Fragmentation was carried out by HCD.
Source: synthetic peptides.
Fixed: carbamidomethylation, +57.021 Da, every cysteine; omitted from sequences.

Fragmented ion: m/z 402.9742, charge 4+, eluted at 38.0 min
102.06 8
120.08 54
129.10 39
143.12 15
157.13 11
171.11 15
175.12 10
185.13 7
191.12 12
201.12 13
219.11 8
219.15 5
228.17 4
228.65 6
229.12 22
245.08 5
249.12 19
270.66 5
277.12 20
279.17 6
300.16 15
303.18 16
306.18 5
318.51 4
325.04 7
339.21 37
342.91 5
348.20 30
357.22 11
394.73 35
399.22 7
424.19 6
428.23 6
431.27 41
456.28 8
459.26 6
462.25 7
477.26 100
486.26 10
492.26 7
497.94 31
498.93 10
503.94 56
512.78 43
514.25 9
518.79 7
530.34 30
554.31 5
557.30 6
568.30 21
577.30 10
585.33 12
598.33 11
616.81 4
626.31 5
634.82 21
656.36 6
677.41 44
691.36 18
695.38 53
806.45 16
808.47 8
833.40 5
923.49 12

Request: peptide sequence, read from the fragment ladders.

The precursor appears at m/z 402.9742 with charge 4+; its neutral mass is 1607.868 Da.

With water plus a proton (19.018) as the starting point, the y ladder from the C-terminus reads:
y1 175.12: +156.10 = R
y2 303.18: +128.06 = Q
y3 431.27: +128.09 = K
y4 530.34: +99.07 = V
y5 677.41: +147.07 = F
y6 806.45: +129.04 = E
Going from the last y ion to the whole peptide (MH+): 802.42 = an unresolved gap

The b ladder begins at 1.007 (a proton) and is read from the N-terminus:
b2 228.17: +227.16 = a gap (could be K + V, in either order)
b4 456.28: +228.11 = a gap (could be D + L/I, or E + V, or M + P, in either order)
b5 585.33: +129.05 = E
b6 656.36: +71.03 = A

Given the precursor mass, the b ion at 656.36 and the y ion at 806.45 break bonds that are 147.07 apart: F

So far the sequence reads [227.16 Da][228.11 Da]EAFEFVKQR, with masses in place of the unread parts.

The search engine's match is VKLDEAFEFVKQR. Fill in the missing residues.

227.16: VK, 227.163 by calculation
228.11: LD, 228.111 by calculation
Calculated mass 1607.867 Da; observed 1607.868 Da.

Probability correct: 0.99
Peak identities: 477.26 is y7^2; 503.94 is y12^3; 120.08 is F immonium; 677.41 is y5; 512.78 is y8^2; 431.27 is y3; 339.21 is y5^2; 394.73 is y6-H2O^2; 530.34 is y4; 229.12 is int. LD; 568.30 is b5-NH3; 634.82 is y10^2; 277.12 is int. FE; 249.12 is int. FE-CO; 691.36 is y11^2; 303.18 is y2; 806.45 is y6; 201.12 is int. LD-CO; 585.33 is b5; 191.12 is int. AF-CO; 357.22 is int. KLD; 175.12 is y1; 577.30 is y9^2; 486.26 is int. KLDE; 102.06 is E immonium; 219.11 is int. AF; 456.28 is b4; 424.19 is int. FEF; 656.36 is b6; 228.65 is b4^2; 245.08 is int. DE; 626.31 is y10-NH3^2; 228.17 is b2; 318.51 is y7^3